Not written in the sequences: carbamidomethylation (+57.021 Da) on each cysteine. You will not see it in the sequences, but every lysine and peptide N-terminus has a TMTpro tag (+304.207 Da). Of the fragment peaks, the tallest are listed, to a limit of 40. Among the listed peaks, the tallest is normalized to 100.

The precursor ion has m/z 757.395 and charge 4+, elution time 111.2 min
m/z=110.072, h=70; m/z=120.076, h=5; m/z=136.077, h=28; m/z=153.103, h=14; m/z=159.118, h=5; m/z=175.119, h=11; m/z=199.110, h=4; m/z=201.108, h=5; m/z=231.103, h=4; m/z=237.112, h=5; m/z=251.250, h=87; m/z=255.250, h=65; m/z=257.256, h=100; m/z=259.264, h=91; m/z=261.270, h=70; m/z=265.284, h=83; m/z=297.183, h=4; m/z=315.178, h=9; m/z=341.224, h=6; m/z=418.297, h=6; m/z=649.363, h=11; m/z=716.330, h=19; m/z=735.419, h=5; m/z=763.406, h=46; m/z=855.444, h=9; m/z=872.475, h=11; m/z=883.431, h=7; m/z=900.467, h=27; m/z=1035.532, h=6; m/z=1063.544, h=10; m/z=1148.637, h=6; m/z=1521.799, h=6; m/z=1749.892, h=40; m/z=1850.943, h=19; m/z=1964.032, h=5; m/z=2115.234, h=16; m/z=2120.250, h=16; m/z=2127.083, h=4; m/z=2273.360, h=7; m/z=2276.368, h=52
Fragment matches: 175.12 [y1 +R], 716.33 [y7], 1148.64 [y8 +K], 1521.80 [y11 +MEL], 1749.89 [y13 +PM], 1850.94 [y14 +T], 1964.03 [y15 +I], 2127.08 [y16 +Y], 418.30 [b1 +I], 649.36 [b3 +CA], 763.41 [b4 +N], 900.47 [b5 +H], 1063.54 [b6 +Y], 883.43 [b12^2+], 872.48 [a5], 1035.53 [a6], 110.07 [imm(H)], 136.08 [imm(Y)]
Potential peptides: {"ICANHYITPMMELKPNAGSDR": 0.99}
Modifications: only the fixed ones
Formula: C118[13C]14H214N32[15N]4O38S3
Monoisotopic mass: 3025.5433 Da
Explained intensity: 33%
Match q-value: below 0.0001

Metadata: Derived from Cricetulus griseus. Conditions of this sample: run type: fraction series; strain: CHO-K1 GS; material: cells; extract: tryptic peptides, high pH reversed-phase fraction; fraction: fraction 4. Digestion was done with trypsin. The mass spectrometer used for acquisition was timsTOF Pro.